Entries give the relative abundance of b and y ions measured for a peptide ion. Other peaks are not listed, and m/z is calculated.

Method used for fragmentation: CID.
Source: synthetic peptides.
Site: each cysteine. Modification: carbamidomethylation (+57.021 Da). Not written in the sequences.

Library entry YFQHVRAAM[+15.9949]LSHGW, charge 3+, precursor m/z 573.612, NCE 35
```
	200.092 | 0.1 = y3^2+
	205.097 | 4.5 = y1
	262.119 | 15.0 = y2
	300.150 | 0.1 = y5^2+
	311.139 | 10.5 = b2
	338.166 | 0.8 = b5^2+
	373.668 | 0.8 = y6^2+
	399.178 | 6.6 = y3
	409.187 | 0.8 = y7^2+
	416.217 | 8.8 = b6^2+
	439.198 | 6.7 = b3
	451.735 | 3.8 = b7^2+
	486.210 | 17.9 = y4
	487.254 | 15.2 = b8^2+
	522.756 | 29.8 = y9^2+
	560.771 | 7.4 = b9^2+
	576.257 | 0.7 = b4
	599.294 | 4.9 = y5
	617.313 | 9.5 = b10^2+
	640.819 | 52.0 = y11^2+
	660.830 | 11.0 = b11^2+
	675.325 | 9.4 = b5
	704.849 | 100.0 = y12^2+
	729.359 | 25.0 = b12^2+
	746.329 | 10.1 = y6
	757.870 | 39.7 = b13^2+
	778.383 | 22.4 = y13^2+
	817.366 | 2.5 = y7
	831.426 | 0.7 = b6
	888.403 | 3.1 = y8
	902.463 | 0.7 = b7
	973.500 | 1.2 = b8
	1044.504 | 0.8 = y9
	1120.536 | 0.3 = b9
	1143.573 | 0.4 = y10
	1233.620 | 1.1 = b10
	1320.652 | 2.5 = b11
```

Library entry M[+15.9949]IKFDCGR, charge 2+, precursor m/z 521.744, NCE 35
```
	175.119 | 3.9 = y1
	232.140 | 2.6 = y2
	254.103 | 0.3 = y4^2+
	261.127 | 9.0 = b2
	326.162 | 1.0 = b5^2+
	327.637 | 3.9 = y5^2+
	389.222 | 7.3 = b3
	392.171 | 100.0 = y3
	406.177 | 1.5 = b6^2+
	434.688 | 1.5 = b7^2+
	448.226 | 5.3 = y7^2+
	507.198 | 31.0 = y4
	536.290 | 4.1 = b4
	651.317 | 44.0 = b5
	654.266 | 84.2 = y5
	782.361 | 47.8 = y6
	811.348 | 0.9 = b6
	868.369 | 2.8 = b7
	895.445 | 6.7 = y7
```

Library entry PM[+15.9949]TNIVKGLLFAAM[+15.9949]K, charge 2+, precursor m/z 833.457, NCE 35
```
	245.095 | 18.0 = b2
	294.148 | 17.3 = y2
	346.143 | 18.0 = b3
	365.185 | 25.5 = y3
	405.233 | 8.3 = y7^2+
	429.231 | 29.0 = b8^2+
	433.744 | 7.8 = y8^2+
	436.222 | 32.3 = y4
	460.186 | 29.2 = b4
	485.773 | 8.9 = b9^2+
	542.315 | 19.2 = b10^2+
	547.326 | 15.9 = y10^2+
	573.270 | 67.9 = b5
	583.291 | 56.9 = y5
	651.368 | 17.8 = b12^2+
	672.339 | 88.8 = b6
	696.375 | 54.7 = y6
	711.413 | 51.1 = y13^2+
	760.404 | 52.7 = b14^2+
	784.931 | 52.6 = y14^2+
	809.459 | 74.8 = y7
	857.455 | 22.7 = b8
	866.480 | 100.0 = y8
	970.539 | 26.4 = b9
	994.575 | 76.9 = y9
	1083.623 | 40.2 = b10
	1093.644 | 62.5 = y10
	1206.728 | 14.8 = y11
	1230.692 | 26.5 = b11
	1301.729 | 46.1 = b12
	1320.771 | 15.1 = y12
	1372.766 | 17.7 = b13
	1421.818 | 25.4 = y13
	1519.801 | 31.6 = b14
	1568.854 | 2.1 = y14
```

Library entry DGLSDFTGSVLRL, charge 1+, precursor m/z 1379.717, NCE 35
```
	401.287 | 0.1 = y3
	488.199 | 0.1 = b5
	500.355 | 0.3 = y4
	587.388 | 0.9 = y5
	635.267 | 0.2 = b6
	644.409 | 1.0 = y6
	736.315 | 0.3 = b7
	745.457 | 0.9 = y7
	793.336 | 0.3 = b8
	880.368 | 0.5 = b9
	892.525 | 44.9 = y8
	979.437 | 0.3 = b10
	1007.552 | 2.0 = y9
	1092.521 | 0.3 = b11
	1094.584 | 1.0 = y10
	1207.668 | 1.4 = y11
	1248.622 | 7.3 = b12
	1264.690 | 100.0 = y12
```